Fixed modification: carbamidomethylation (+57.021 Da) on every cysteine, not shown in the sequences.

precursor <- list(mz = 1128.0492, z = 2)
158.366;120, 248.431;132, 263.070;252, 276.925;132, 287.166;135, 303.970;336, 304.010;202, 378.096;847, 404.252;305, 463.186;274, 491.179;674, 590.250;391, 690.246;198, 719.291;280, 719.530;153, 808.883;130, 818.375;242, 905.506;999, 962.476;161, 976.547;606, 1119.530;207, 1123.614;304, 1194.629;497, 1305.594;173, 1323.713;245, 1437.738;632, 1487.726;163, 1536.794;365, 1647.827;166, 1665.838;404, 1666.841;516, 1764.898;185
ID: DM(ox)DLVEVNEAFAPQYLSVAK
ID confidence: near certain, 99%
Alternatives: n/a
Calculated monoisotopic mass: 2254.0828 Da
Precursor error: +0.5 ppm
Matched intensity: 73%
From protein: 3-ketoacyl-CoA thiolase, mitochondrial (acaa2, Q7ZVG1)
Organism: Danio rerio
Order not fixed by the main ion series: D1-M2, E9-A10, P13-L16, S17-K20
Identified fragments: 263.070 [b2]; 378.096 [b3]; 404.252 [y4]; 463.186 [a4]; 491.179 [b4]; 590.250 [b5]; 719.291 [b6]; 905.506 [y8]; 976.547 [y9]; 1119.530 [parent-NH3^2+]; 1123.614 [y10]; 1323.713 [y12]; 1437.738 [y13]; 1536.794 [y14]; 1647.827 [y15-H2O]; 1665.838 [y15]; 1666.841 [y15 M+1]; 1764.898 [y16]

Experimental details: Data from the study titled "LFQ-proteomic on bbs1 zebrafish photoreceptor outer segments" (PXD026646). The origin of the sample is Danio rerio. Conditions of this sample: material: photoreceptor outer segments (retina); genotype: bbs1 knockout; time: adult, 5 months; extract: sucrose gradient enriched outer segments. Protease for the digest: trypsin. The fragmentation method was HCD, and the measurements were made on Q Exactive HF.